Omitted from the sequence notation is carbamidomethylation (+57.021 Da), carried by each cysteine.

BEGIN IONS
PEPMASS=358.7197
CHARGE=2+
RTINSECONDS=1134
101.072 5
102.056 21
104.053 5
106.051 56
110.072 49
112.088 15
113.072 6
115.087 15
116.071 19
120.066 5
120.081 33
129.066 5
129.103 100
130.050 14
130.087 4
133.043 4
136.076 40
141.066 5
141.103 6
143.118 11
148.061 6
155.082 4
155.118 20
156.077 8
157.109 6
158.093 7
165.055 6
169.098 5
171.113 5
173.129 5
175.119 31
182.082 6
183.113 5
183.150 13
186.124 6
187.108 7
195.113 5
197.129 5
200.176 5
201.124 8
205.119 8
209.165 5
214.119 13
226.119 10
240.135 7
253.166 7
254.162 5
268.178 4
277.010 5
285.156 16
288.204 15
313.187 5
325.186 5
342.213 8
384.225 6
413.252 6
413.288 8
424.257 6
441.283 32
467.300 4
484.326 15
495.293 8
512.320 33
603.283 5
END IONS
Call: KVNVAVS (very high)
Elemental formula: C31H57N9O10
Calculated monoisotopic mass: 715.4228 Da
Error: +2.8 ppm
Cleavages seen: 4 of 6
Protein: Profilin (BOX15_Mlig021957g1, A0A267E4Y7)
Organism: Macrostomum lignano
Measured neutral mass: 715.425 Da
Residues whose order the peaks leave open: K1-N3
Peak assignments: 106.05 y1 | 512.32 b5 | 441.28 b4 | 285.16 internal-NVA | 484.33 a5 | 342.21 b3 | 205.12 y2 | 413.29 a4 | 495.29 b5-NH3 | 187.11 y2-H2O | 384.23 internal-VNVA | 424.26 b4-NH3 | 200.18 a2 | 313.19 internal-VNV | 325.19 b3-NH3

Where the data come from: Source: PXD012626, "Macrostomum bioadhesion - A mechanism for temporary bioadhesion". Origin (species): Macrostomum lignano. The sample: strain: DV1; material: tail tissue; extract: deglycosylated. Proteolytic enzyme: Lys-N. Recorded with HCD fragmentation (instrument: Q Exactive).